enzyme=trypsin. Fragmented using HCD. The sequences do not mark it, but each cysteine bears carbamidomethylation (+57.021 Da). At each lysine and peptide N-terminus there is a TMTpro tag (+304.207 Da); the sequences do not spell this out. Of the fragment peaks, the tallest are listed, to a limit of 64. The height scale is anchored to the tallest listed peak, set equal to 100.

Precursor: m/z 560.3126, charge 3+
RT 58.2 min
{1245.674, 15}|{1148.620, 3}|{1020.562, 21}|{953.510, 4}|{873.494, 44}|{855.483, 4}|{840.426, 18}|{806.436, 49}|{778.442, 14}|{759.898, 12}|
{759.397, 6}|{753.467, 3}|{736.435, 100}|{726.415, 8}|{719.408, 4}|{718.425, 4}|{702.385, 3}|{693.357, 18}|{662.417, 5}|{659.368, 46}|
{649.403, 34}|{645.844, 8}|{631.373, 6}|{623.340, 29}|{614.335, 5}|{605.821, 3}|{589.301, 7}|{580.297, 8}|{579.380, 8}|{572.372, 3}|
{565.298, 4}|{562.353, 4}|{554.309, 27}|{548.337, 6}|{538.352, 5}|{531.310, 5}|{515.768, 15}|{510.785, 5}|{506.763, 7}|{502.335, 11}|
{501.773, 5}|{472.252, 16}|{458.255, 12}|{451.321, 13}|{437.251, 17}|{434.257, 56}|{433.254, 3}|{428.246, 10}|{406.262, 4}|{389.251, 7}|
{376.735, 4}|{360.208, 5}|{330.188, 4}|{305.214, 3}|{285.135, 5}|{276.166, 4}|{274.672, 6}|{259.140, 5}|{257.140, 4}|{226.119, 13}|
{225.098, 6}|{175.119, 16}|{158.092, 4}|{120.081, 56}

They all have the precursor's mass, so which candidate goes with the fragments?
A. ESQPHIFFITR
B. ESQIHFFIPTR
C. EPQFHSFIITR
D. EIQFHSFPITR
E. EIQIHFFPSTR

C fits best. Matched b and y ions per candidate: 8 for A, 6 for B, 22 for C, 8 for D and 6 for E.

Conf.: secure, 99%
Annotation:
  120.081 imm F
  158.092 y1-NH3
  175.119 y1
  225.098 HS internal
  226.119 PQ internal
  257.140 FH-CO internal
  259.140 y2-NH3
  276.166 y2
  285.135 FH internal
  305.214 tag ion
  360.208 y6-NH3(2+)
  389.251 y3
  406.262 a1
  428.246 y7-H2O(2+)
  434.257 b1
  437.251 y7(2+)
  472.252 b5(2+)
  502.335 y4
  506.763 b6-H2O(2+)
  510.785 y8(2+)
  515.768 b6(2+)
  531.310 b2
  554.309 prec-H2O(3+)
  580.297 b7-H2O(2+)
  589.301 b7(2+)
  614.335 y10-H2O(2+)
  623.340 y10(2+)
  631.373 a3
  645.844 b8(2+)
  649.403 y5
  659.368 b3
  702.385 b9(2+)
  718.425 y6-H2O
  719.408 y6-NH3
  736.435 y6
  778.442 a4
  806.436 b4
  855.483 y7-H2O
  873.494 y7
  1020.562 y8
  1148.620 y9
  1245.674 y10